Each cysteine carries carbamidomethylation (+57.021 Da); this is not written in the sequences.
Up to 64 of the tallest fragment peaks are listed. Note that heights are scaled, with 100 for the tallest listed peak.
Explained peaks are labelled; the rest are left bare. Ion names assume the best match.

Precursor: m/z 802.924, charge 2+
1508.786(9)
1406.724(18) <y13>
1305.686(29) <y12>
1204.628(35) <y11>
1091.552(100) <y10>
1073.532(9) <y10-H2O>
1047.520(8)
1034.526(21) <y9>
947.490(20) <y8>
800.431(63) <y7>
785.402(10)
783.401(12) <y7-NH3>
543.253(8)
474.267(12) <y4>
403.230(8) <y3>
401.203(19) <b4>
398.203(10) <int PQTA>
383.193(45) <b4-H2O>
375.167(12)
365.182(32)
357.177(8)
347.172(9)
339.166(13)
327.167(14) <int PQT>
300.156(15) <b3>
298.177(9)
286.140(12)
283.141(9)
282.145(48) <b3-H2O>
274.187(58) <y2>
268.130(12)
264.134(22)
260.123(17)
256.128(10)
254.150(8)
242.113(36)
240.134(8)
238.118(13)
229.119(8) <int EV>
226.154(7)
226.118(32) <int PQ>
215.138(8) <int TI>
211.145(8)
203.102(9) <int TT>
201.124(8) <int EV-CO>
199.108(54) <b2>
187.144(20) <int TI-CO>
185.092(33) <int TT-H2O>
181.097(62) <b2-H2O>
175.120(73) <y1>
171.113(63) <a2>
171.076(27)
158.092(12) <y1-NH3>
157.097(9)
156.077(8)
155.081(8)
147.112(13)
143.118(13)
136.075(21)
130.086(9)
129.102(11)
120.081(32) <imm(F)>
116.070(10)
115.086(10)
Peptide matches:
1) PTTTIGSFPQTAEVR (firm, 99%)
PTMs: none
Specificity: one end was not made by the enzyme
Order taken from the database: P1-T2, P9-T11

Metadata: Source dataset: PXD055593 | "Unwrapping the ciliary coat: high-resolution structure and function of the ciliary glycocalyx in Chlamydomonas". Taxonomy: Chlamydomonas reinhardtii. The sample: strain: M32; genotype: wild type; material: isolated cilia. The proteins were cleaved with trypsin. The fragmentation method was HCD, and the measurements were made on Q Exactive HF.